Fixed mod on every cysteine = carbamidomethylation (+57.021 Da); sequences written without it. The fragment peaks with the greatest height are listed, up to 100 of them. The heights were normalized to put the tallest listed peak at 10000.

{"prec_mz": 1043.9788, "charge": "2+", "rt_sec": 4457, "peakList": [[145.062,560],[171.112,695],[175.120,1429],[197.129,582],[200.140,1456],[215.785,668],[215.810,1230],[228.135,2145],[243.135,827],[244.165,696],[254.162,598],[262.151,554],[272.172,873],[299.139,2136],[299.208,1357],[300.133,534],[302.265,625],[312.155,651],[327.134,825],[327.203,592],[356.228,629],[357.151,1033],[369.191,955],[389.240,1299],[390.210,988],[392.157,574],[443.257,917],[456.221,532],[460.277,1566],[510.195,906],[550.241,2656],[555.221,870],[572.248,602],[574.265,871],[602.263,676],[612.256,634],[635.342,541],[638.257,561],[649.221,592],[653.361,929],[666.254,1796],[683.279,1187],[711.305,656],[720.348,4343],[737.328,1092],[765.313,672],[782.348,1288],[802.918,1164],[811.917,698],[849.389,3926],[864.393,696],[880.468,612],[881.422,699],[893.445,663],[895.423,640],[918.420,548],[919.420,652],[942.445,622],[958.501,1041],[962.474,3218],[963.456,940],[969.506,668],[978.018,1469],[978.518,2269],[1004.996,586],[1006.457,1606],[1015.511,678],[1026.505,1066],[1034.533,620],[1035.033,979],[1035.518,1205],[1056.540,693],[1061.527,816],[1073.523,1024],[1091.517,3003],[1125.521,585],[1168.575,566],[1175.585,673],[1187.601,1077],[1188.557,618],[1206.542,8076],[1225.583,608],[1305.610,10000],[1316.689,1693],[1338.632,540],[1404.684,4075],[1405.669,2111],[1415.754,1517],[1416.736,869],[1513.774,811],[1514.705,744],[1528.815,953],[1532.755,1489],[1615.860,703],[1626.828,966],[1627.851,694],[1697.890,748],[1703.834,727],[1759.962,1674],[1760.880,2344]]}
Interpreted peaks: 175.120 y1+, 262.151 y2+, 390.210 y3+, 550.241 y4+, 720.348 y6+, 849.389 y7+, 962.474 y8+, 1091.517 y9+, 1206.542 y10+, 1305.610 y11+, 1404.684 y12+, 327.134 b2+, 555.221 b5+, 683.279 b6+, 782.348 b7+, 881.422 b8+, 666.254 b6-NH3+, 864.393 b8-NH3+, 299.139 a2+, 171.112 internal GL, 200.140 internal QV-CO, 228.135 internal QV, 243.135 internal Q[Deamidated]I, 300.133 internal GNQ, 327.203 internal QVV, 357.151 internal GGNQ, 392.157 internal YGGN
Match: YYGGNQVVDQ[Deamidated]IEGLCQSR - 0.98
Elemental formula: C88H135N25O32S | Monoisotopic mass: 2085.9426 Da | Precursor error: +0.2 ppm | Share of listed intensity explained: 47% | Cleavages seen: 13 of 17 | Protein match: Serine hydroxymethyltransferase (SHMT2, D8LFD6) | Residues: 72-89 | Protein's organism: Ectocarpus siliculosus | Measured neutral mass: 2085.943 Da

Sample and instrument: Organism(s): Ectocarpus siliculosus. The digesting enzyme was trypsin. Instrument: Q Exactive HF-X (fragmentation by HCD).